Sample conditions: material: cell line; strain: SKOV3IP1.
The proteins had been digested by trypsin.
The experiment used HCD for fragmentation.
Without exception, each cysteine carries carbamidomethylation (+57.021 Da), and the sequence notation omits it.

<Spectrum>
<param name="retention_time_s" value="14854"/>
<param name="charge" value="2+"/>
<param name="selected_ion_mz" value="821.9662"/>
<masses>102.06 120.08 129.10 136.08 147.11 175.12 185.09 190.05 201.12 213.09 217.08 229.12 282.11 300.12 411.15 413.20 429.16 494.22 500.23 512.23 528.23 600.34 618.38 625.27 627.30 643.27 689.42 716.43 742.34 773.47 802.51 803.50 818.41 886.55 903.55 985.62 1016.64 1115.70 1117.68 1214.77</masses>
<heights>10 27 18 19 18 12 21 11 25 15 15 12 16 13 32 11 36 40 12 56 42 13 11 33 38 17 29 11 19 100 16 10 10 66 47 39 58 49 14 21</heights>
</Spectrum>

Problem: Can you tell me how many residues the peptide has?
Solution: 16 amino acid residues.

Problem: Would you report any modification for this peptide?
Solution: No.

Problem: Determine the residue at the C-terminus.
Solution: K (lysine).

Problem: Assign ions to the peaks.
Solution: y1 +K = 147.11, y6 = 618.38, y7 +A = 689.42, y8 +L = 802.51, y9 +T = 903.55, y10 +I = 1016.64, y11 +V = 1115.70, y12 +V = 1214.77, b2 +DP = 213.09, b3 +S = 300.12, b4 +E = 429.16, b5 +V = 528.23, b6 +V = 627.30, y1-H2O = 129.10, b3-H2O = 282.11, b4-H2O = 411.15, a2 = 185.09, a5 = 500.23, int(SL) = 201.12, int(SE) = 217.08, int(EV) = 229.12, int(PSEV) = 413.20, Imm-E = 102.06

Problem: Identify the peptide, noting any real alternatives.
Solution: DPSEVVITLATSLGLK
Confidence in the match: 99%